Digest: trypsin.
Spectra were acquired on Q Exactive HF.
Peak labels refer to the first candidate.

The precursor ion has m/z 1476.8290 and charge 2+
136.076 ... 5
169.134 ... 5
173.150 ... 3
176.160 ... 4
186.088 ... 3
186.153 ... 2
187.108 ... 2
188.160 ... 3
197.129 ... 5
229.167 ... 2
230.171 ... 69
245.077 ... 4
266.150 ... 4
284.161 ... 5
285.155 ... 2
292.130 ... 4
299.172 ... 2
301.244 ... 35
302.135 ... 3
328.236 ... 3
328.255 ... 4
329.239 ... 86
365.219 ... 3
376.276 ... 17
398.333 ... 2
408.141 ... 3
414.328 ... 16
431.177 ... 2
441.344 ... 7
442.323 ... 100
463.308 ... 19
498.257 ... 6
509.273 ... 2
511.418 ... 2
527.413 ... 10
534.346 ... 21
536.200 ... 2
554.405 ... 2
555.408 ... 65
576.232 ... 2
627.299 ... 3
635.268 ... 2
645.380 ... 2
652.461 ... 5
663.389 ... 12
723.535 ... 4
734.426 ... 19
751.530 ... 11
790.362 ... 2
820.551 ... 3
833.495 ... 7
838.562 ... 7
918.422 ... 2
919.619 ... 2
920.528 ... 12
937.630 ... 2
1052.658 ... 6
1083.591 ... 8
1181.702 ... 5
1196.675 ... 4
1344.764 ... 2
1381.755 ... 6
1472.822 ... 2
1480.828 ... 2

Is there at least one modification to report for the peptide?
Yes, the peptide carries a TMT 6/10/11-plex tag on the N-terminus and a TMT 6/10/11-plex tag on K23.

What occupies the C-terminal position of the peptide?
K = lysine.

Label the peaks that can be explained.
{"y1 +K[+229.1629]": 376.28, "y2 +S": 463.31, "y3 +A": 534.35, "y4 +E": 663.39, "y5 +A": 734.43, "y6 +V": 833.50, "y7 +S": 920.53, "y8 +Y": 1083.59, "y9 +L": 1196.68, "y11 +GQ": 1381.76, "y12 +V": 1480.83, "b1 +[+229.1629]-V": 329.24, "b2 +I": 442.32, "b3 +L": 555.41, "b4 +P": 652.46, "b5 +V": 751.53, "b6 +S": 838.56, "b7 +V": 937.63, "b8 +D": 1052.66, "b9 +E": 1181.70, "b10 +Y": 1344.76, "b11 +Q": 1472.82, "y4-H2O": 645.38, "b6-H2O": 820.55, "b7-H2O": 919.62, "a1": 301.24, "a2": 414.33, "a3": 527.41, "a5": 723.54, "int. PV-CO": 169.13, "int. GQ": 186.09, "int. VS": 187.11, "int. PV": 197.13, "int. DE": 245.08, "int. PVS-H2O": 266.15, "int. PVS": 284.16, "int. QVG": 285.16, "int. YQ": 292.13, "int. GQL": 299.17, "int. SVD": 302.14, "int. DEY": 408.14, "int. SVDE": 431.18, "int. PVSVD": 498.26, "int. DEYQ": 536.20, "int. PVSVDE": 627.30, "imm Y": 136.08, "whole tag": 230.17}

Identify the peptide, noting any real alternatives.
1. [+229.1629]-VILPVSVDEYQVGQLYSVAEASK[+229.1629]	99%

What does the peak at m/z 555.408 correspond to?
That peak, m/z 555.408, is b3: the first 3 residues (VIL), charge 1+.

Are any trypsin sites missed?
There are none.

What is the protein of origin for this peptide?
Phosphatidylinositol transfer protein alpha isoform (Pitpna, P53810), residues 9 to 31.